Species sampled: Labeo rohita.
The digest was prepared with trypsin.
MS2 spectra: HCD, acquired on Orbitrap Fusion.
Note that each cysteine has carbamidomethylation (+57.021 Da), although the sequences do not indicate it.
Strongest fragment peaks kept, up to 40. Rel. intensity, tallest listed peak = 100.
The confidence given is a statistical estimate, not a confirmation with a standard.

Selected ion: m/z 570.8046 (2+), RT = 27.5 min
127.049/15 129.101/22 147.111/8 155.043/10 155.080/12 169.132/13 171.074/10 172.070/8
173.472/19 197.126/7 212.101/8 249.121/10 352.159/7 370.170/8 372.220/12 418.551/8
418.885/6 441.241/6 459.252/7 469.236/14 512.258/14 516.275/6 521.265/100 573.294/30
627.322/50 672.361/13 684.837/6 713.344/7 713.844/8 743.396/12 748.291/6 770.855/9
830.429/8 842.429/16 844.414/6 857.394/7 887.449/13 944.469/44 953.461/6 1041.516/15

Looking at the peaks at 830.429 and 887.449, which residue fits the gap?
A gap of 57.020 fits glycine (G), residue mass 57.021.

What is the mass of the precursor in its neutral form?
The expression (m/z − 1.00728) × 2 evaluates to 1139.595 Da.

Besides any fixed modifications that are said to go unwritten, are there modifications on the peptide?
No, none.

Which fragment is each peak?
y_1-H2O (129.101), y_1 (147.111), int PG (155.080), a_2 (169.132), b_2 (197.126), int PN (212.101), int GPNT (370.170), y_4-H2O (441.241), y_4 (459.252), b_6 (469.236), y_12-H2O++ (512.258), y_5 (516.275), y_12++ (521.265), y_6 (573.294), y_7 (672.361), y_8 (743.396), y_9 (830.429), y_10 (887.449), y_11 (944.469), y_12 (1041.516)

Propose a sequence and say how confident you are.
VPGGSAVGGPNTK (99%)

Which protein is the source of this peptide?
Smoothelin-like protein (ROHU_024260, A0A498MJ23), residues 142 to 154; it is shared, with other genes numbering 1.

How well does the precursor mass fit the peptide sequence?
We calculate m/z 570.8040, so the error is +1.0 ppm.

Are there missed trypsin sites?
Zero.